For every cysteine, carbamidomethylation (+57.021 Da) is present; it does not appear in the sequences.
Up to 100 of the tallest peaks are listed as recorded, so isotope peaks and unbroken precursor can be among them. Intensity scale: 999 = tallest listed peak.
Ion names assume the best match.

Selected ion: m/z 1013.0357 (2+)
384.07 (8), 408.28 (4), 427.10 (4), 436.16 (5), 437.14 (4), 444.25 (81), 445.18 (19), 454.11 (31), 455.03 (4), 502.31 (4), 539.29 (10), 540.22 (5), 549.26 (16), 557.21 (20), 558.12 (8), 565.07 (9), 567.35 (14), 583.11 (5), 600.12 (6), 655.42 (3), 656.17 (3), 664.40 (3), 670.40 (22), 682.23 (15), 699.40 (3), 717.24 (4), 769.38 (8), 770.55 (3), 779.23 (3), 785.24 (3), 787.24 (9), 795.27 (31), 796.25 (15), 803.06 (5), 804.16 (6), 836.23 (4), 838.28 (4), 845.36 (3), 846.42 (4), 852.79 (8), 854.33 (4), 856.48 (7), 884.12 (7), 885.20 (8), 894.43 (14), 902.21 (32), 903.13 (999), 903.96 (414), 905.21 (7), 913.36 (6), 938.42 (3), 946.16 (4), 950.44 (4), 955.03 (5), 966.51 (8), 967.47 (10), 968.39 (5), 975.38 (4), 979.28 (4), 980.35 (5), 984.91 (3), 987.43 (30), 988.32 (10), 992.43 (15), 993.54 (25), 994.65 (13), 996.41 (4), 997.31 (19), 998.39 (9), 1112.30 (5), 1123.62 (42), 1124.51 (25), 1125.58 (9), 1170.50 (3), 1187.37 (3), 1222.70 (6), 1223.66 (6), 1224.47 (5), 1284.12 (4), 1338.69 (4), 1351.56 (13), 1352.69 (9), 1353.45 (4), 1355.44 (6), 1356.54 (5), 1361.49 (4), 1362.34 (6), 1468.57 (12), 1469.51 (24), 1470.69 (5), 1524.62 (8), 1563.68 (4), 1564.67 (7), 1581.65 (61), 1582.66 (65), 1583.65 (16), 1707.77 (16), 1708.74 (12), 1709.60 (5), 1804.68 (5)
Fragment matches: 903.13 y18²⁺ | 444.25 y4 | 1582.66 b16 isotope | 1581.65 b16 | 1123.62 y11 | 902.21 b9 | 987.43 a10 | 1124.51 y11 isotope | 993.54 y10-NH3 | 670.40 y6 | 445.18 y4 isotope | 994.65 y10-NH3 isotope
ID: GYPPSGDEVIPGSVLLPATR 90%
PTMs: none
Elemental formula: C91H145N23O29
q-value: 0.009
Protein match: Uncharacterized protein (PMACD_LOCUS12373, A0A821VVD4)
Location: 16-35
Measured neutral mass: 2024.057 Da
Termini: one end was not made by the enzyme

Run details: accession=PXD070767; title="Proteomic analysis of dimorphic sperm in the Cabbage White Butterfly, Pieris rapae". Taxonomy: Pieris rapae rapae. Conditions of this sample: health: wild-caught adult male. Digestion: trypsin. Fragment spectra were generated by CID and measured on Orbitrap Fusion Lumos. Fragments were measured at unit resolution, so match them within 0.5 m/z.